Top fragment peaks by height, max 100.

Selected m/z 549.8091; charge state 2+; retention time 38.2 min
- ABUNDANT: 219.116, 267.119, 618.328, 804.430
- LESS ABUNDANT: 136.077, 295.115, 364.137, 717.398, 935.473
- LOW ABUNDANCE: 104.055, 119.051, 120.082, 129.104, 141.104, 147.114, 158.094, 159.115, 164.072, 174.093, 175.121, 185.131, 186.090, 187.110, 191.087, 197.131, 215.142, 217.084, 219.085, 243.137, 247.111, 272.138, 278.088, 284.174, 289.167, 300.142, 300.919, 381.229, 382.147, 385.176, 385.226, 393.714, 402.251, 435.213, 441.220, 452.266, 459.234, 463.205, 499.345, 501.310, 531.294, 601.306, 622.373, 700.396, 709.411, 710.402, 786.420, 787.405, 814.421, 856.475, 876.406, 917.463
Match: EIFSAVAPHK - 90%
Mods: none
Chemical formula: C51H79N13O14
Explained intensity: 8%
Precursor neutral mass: 1097.604 Da
Identified fragments: 215.142 -> a(2), 120.082 -> imm(F), 381.229 -> y(3), 709.411 -> y(7), 856.475 -> y(8), 622.373 -> y(6), 129.104 -> y(1)-H2O, 243.137 -> b(2), 452.266 -> y(4), 147.114 -> y(1), 284.174 -> y(2)
Likely co-fragmented peptide: YMSVSEINR, 2+, precursor 549.77. Ions: 175.121 -> y(1), 289.167 -> y(2), 295.115 -> b(2), 382.147 -> b(3), 402.251 -> y(3), 531.294 -> y(4), 618.328 -> y(5), 717.398 -> y(6), 804.430 -> y(7), 935.473 -> y(8)

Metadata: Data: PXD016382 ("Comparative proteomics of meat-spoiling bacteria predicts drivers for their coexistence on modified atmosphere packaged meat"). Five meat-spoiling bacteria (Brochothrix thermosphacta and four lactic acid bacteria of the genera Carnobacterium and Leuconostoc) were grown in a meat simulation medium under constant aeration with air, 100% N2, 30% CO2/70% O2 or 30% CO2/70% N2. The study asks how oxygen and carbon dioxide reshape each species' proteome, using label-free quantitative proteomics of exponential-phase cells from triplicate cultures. The proteins were cleaved with trypsin. Run on Q Exactive HF-X, fragmented with HCD.